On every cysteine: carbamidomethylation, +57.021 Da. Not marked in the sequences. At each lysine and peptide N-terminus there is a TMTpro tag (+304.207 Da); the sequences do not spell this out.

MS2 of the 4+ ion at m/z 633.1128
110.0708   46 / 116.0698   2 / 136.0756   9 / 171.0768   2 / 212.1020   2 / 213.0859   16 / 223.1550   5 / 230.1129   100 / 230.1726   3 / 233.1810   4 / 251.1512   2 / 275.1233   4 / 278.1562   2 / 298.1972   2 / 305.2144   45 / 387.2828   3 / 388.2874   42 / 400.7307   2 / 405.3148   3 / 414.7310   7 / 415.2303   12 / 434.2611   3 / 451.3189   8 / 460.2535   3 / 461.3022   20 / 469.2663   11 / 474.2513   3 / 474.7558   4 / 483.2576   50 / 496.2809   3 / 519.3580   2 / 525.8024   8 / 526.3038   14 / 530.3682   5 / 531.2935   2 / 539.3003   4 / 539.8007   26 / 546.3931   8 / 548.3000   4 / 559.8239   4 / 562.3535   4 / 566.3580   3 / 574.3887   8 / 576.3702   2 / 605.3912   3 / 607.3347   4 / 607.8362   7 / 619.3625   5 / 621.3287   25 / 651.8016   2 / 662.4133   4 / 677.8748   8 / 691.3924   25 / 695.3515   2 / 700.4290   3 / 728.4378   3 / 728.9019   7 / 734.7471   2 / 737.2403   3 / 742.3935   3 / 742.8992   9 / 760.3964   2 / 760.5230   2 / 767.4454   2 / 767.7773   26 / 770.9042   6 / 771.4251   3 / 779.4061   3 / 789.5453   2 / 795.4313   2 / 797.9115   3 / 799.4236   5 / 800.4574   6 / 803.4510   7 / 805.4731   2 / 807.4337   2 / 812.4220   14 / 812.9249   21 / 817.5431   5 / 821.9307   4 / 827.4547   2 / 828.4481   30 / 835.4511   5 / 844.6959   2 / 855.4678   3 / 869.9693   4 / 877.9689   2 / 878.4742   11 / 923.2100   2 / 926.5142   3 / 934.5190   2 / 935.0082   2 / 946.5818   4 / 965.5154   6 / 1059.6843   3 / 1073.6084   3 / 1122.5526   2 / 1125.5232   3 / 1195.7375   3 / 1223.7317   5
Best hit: ALSDHHIYLEGTLLKPN (almost certain)
Modified residues: only the fixed ones
Formula: C103[13C]14H187N25[15N]4O32
Monoisotopic mass: 2528.4248 Da
Precursor mass error: -1.1 ppm
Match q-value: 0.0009
Protein match: Fructose-bisphosphate aldolase A (ALDOA, P04075)
Location: 216-232
Protein's organism: Homo sapiens
Neutral mass: 2528.422 Da
Explained peaks: immonium H = 110.07, immonium Y = 136.08, y2-H2O = 212.10, y2-NH3 = 213.09, int. HI-CO = 223.16, y2 = 230.11, int. HI = 251.15, int. HH = 275.12, intact tag = 305.21, b5²⁺ = 414.73, b6-H2O²⁺ = 474.25, b6-H2O²⁺ iso1 = 474.76, b6²⁺ = 483.26, y16⁴⁺ = 539.30, b7²⁺ = 539.80, int. LK = 546.39, b3 = 576.37, b8²⁺ = 621.33, y3 = 662.41, b9²⁺ = 677.87, b4 = 691.39, b10²⁺ = 742.39, int. TLLK = 760.52, b15³⁺ = 767.45, b11²⁺ = 770.90, a5 = 800.46, b12-H2O²⁺ = 812.42, b12-H2O²⁺ iso1 = 812.92, b5 = 828.45, b13²⁺ = 877.97, b14²⁺ = 934.52, b6 = 965.52

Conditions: In terms of species, the sample is from Homo sapiens. The sample: run type: fraction series; material: spinal cord tissue; extract: high-pH reversed-phase peptide fraction; fraction: 05. Cleavage enzyme: trypsin. Measured on Orbitrap Astral (HCD).